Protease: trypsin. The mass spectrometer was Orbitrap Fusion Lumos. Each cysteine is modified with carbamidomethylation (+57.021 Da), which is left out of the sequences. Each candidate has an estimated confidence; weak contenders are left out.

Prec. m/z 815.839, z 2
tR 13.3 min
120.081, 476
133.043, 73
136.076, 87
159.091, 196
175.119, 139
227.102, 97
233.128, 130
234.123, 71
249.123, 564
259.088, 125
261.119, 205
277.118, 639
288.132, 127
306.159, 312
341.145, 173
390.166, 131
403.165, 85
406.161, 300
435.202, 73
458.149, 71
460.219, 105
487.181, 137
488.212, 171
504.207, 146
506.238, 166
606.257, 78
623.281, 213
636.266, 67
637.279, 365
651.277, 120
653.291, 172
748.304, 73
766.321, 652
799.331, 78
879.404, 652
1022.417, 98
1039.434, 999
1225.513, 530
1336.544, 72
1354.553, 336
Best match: FEEWCIEMAEMR
Chance of being right: 0.99
Modifications: only the fixed ones | Monoisotopic mass: 1629.6626 Da | Share of listed intensity explained: 73% | Bond coverage: 10 of 11 | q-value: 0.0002 | Observed mass: 1629.663 Da
Ions assigned:
y8	1039.434
y7	879.404
y6	766.321
b2	277.118
a2	249.123
y9	1225.513
imm F	120.081
y5	637.279
y10	1354.553
y2	306.159
b3	406.161
imm W	159.091
y4	506.238
y1	175.119
y8-NH3	1022.417
internal CIE	403.165
y3	435.202
imm C(cam)	133.043
y6-H2O	748.304
y10-H2O	1336.544